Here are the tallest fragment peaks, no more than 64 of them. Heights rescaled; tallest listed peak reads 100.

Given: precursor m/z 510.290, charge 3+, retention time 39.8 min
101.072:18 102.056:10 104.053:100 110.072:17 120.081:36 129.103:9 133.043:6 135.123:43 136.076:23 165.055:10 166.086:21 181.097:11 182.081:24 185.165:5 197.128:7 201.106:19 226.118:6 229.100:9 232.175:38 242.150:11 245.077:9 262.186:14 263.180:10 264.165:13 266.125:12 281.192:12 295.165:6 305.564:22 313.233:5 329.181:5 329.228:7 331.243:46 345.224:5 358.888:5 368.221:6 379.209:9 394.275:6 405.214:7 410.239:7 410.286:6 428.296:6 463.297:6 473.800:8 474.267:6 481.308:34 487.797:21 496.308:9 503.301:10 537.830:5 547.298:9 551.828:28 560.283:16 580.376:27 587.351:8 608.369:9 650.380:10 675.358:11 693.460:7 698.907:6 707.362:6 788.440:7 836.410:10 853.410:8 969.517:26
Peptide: SK[+6.0201]QLEDELVSLQK[+6.0201]
How sure: 90%
Elemental formula: C53[13C]12H113N17O24; Calculated mass: 1527.8547 Da; Bonds covered: 7 of 12; Protein match: Tropomyosin alpha-1 chain (Tpm1, P58771); Position in protein: 36-48; Protein's organism: Mus musculus; Precursor neutral mass: 1527.848 Da; Order not fixed by the main ion series: S1-L4, E5-D6, Q12-K13
Annotation:
101.072 18 imm. Q
102.056 10 imm. E
104.053 100 n/a
110.072 17 n/a
120.081 36 n/a
129.103 9 n/a
133.043 6 n/a
135.123 43 y1-H2O
136.076 23 n/a
165.055 10 n/a
166.086 21 n/a
181.097 11 n/a
182.081 24 n/a
185.165 5 n/a
197.128 7 n/a
201.106 19 n/a
226.118 6 n/a
229.100 9 n/a
232.175 38 n/a
242.150 11 n/a
245.077 9 n/a
262.186 14 n/a
263.180 10 y2-H2O
264.165 13 y2-NH3
266.125 12 n/a
281.192 12 y2
295.165 6 n/a
305.564 22 n/a
313.233 5 n/a
329.181 5 n/a
329.228 7 n/a
331.243 46 n/a
345.224 5 n/a
358.888 5 n/a
368.221 6 n/a
379.209 9 n/a
394.275 6 y3
405.214 7 n/a
410.239 7 n/a
410.286 6 n/a
428.296 6 n/a
463.297 6 b4
473.800 8 n/a
474.267 6 n/a
481.308 34 y4
487.797 21 n/a
496.308 9 n/a
503.301 10 n/a
537.830 5 n/a
547.298 9 n/a
551.828 28 n/a
560.283 16 n/a
580.376 27 y5
587.351 8 n/a
608.369 9 n/a
650.380 10 n/a
675.358 11 n/a
693.460 7 y6
698.907 6 n/a
707.362 6 b6
788.440 7 n/a
836.410 10 b7
853.410 8 n/a
969.517 26 n/a

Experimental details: Origin (species): Mus musculus. Sample details: treatment: pulsed SILAC heavy lysine diet. The peptides result from digestion with trypsin. Fragmentation mode: HCD.